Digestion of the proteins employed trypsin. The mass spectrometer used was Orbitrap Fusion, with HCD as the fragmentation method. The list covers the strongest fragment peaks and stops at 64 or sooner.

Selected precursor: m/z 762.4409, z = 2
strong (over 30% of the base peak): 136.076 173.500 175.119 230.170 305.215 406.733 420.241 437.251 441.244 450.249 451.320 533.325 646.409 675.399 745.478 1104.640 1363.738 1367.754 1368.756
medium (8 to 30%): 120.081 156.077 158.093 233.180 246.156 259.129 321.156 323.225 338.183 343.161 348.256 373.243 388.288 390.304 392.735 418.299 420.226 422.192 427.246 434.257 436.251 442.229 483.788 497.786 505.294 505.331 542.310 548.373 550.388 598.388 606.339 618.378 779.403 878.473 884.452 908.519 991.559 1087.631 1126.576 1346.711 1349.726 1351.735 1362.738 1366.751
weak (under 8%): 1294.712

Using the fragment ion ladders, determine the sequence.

The precursor m/z of 762.4409 at charge 2+ translates to a neutral mass of 1522.867 Da.

Reading from the C-terminal end, the y series starts at water plus a proton (19.018):
y1 175.119: +156.101 = R
y2 338.183: +163.064 = Y
y3 437.251: +99.068 = V
y? 779.403: +342.152 = a stretch of undetermined residues
y? 878.473: +99.070 = V
y? 991.559: +113.086 = L/I
y? 1104.640: +113.081 = L/I
From: last y ion; to: whole peptide (MH+); difference: 419.23 = D with the terminal +304.21

b fragments, read from the N-terminus, starting with one proton (1.007):
b1 420.241: +419.234 = D with the terminal +304.21
b2 533.325: +113.084 = L/I
b3 646.409: +113.084 = L/I
b4 745.478: +99.069 = V
b? 1087.631: +342.153 = a stretch of undetermined residues
Between the last b ion and the whole peptide (MH+ - H2O): 418.23 = a stretch of undetermined residues

So far the sequence reads (+304.21)-DLLV<342.153>VYR, with masses in place of the unread parts. Any L could be I.

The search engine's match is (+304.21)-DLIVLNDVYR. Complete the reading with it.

LND weighs 342.154, for the gap of 342.153.
The peptide's calculated mass is 1522.868 Da.

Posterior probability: 0.99
Marked peaks:
imm Y 136.08
y1-NH3 158.09
y1 175.12
tag ion 305.22
y2-NH3 321.16
y2 338.18
internal LND 343.16
y3-NH3 420.23
b1 420.24
y3 437.25
internal VLND 442.23
a2 505.33
b2 533.33
b3 646.41
b4 745.48
y6 779.40
y7 878.47
y8 991.56
b7 1087.63
y9 1104.64